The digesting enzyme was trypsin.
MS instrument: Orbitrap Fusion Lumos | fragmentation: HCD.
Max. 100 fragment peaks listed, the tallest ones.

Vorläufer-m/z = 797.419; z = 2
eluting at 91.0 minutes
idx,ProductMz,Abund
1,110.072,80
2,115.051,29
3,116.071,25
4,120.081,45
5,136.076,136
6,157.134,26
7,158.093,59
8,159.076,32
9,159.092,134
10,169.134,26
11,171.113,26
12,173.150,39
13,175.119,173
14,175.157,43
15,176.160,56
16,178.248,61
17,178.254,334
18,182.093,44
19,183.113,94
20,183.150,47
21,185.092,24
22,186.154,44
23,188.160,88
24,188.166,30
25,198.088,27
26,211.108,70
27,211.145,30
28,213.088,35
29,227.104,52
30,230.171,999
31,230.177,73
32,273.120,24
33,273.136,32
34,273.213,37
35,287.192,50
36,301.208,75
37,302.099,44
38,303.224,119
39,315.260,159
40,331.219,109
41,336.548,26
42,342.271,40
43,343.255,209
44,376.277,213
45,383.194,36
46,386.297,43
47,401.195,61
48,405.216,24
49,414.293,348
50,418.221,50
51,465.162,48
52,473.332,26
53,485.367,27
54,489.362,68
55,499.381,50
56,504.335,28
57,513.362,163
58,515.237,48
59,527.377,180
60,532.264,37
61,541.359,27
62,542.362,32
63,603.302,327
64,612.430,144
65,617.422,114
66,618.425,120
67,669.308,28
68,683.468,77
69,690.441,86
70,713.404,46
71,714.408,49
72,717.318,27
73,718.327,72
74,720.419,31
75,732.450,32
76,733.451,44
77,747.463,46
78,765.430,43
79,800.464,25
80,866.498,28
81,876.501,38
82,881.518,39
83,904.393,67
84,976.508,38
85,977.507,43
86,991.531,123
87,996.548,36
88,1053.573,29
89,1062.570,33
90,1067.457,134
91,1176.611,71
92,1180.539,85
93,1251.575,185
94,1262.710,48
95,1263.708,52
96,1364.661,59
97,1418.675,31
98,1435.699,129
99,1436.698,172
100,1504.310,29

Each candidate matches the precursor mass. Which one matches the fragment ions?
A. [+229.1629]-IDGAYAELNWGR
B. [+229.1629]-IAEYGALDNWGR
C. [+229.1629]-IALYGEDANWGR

Answer: C
Compare the matched b and y ions: 7 for A, 9 for B and 18 for C.

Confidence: very high, 99%
Assignments: [(136.076, "imm Y"), (158.093, "y1-NH3"), (159.092, "imm W"), (175.119, "y1"), (230.171, "intact tag"), (302.099, "int. GED"), (315.260, "a1"), (343.255, "b1"), (386.297, "a2"), (401.195, "y3-NH3"), (405.216, "int. ALYG"), (414.293, "b2"), (418.221, "y3"), (465.162, "int. YGED"), (499.381, "a3"), (515.237, "y4-NH3"), (527.377, "b3"), (532.264, "y4"), (603.302, "y5"), (690.441, "b4"), (718.327, "y6"), (747.463, "b5"), (876.501, "b6"), (904.393, "y8"), (991.531, "b7"), (1062.570, "b8"), (1067.457, "y9"), (1176.611, "b9"), (1180.539, "y10"), (1251.575, "y11")]